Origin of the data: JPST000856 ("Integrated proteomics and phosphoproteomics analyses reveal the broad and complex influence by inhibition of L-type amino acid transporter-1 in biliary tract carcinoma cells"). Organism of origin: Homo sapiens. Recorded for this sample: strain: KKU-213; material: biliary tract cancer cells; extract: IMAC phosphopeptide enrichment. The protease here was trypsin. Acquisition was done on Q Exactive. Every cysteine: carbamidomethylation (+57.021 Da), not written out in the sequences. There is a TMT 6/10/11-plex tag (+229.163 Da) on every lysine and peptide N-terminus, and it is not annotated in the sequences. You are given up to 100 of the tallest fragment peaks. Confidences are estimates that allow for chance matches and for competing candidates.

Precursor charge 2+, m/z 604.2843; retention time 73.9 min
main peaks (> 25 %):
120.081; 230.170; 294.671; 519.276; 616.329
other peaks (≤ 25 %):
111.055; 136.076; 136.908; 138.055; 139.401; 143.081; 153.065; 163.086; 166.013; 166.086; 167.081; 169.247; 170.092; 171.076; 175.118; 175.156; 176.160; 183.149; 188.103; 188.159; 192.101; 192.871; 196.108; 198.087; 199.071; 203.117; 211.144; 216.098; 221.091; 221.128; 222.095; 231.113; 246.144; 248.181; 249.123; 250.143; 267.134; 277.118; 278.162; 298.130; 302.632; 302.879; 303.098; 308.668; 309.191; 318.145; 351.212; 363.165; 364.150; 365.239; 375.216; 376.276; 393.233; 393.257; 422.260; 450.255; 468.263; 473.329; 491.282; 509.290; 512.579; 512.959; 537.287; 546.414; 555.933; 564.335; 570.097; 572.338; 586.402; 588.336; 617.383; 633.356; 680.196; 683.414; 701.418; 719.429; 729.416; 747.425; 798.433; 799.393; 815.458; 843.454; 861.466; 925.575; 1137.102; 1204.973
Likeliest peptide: YGS[Phospho]PINTF
Match probability: 0.98
Mods: phosphorylation on S3 | Chemical formula: C50[13C]4H80N10[15N]O18P | Calculated mass: 1206.5525 Da | Precursor mass error: +1.3 ppm | Cleavages seen: 4 of 7 | From protein: Uncharacterized protein C6orf132 (C6orf132, Q5T0Z8) | Residues: 1158-1165 | Protein's organism: Homo sapiens | Order taken from the database: S3-N6
Explained peaks:
y1: 166.086
y2: 267.134
b1: 393.233
b2: 450.255
y2-18: 249.123
y3-18: 363.165
y3-17: 364.150
b3-98: 519.276
b4-98: 616.329
b5-98: 729.416
b6-98: 843.454
a1: 365.239
a2: 422.260
F immonium: 120.081
Y immonium: 136.076
whole tag: 230.170